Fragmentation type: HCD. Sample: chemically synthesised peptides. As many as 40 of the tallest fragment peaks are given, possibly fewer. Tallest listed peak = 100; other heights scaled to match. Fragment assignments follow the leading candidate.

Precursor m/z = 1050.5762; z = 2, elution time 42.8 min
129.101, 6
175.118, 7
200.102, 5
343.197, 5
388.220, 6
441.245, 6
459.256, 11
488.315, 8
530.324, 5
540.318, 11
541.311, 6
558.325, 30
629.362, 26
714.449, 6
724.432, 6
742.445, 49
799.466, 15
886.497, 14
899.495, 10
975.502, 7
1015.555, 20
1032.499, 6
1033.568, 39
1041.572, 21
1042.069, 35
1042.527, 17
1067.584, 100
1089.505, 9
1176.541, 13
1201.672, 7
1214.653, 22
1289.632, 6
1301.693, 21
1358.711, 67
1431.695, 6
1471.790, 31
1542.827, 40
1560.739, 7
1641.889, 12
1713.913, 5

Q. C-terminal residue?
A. Arginine (R).

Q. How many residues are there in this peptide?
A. Length: 22 residues.

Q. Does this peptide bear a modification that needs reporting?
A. No, none to report.

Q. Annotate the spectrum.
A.
| m/z | ion |
|---|---|
| 175.118 | y1 |
| 488.315 | y4 |
| 899.495 | y9 |
| 1067.584 | y11 |
| 1214.653 | y12 |
| 1301.693 | y13 |
| 1358.711 | y14 |
| 1471.790 | y15 |
| 1542.827 | y16 |
| 1641.889 | y17 |
| 388.220 | b4 |
| 459.256 | b5 |
| 558.325 | b6 |
| 629.362 | b7 |
| 742.445 | b8 |
| 799.466 | b9 |
| 886.497 | b10 |
| 1033.568 | b11 |
| 441.245 | b5-H2O |
| 540.318 | b6-H2O |
| 724.432 | b8-H2O |
| 1015.555 | b11-H2O |
| 714.449 | a8 |
| 1041.572 | parent-H2O²⁺ |
| 1042.069 | parent-NH3²⁺ |
| 343.197 | internal ATAV |

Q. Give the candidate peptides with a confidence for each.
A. SKATAVALGSFPAGGPAELSLR
How sure: 0.99
Alternative assignments: n/a

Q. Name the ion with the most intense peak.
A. The peak at m/z 1067.584 belongs to y11, i.e. the last 11 residues (PAGGPAELSLR), charge 1+.

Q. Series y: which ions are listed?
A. y1, y4, y9, y11, y12, y13, y14, y15, y16 and y17.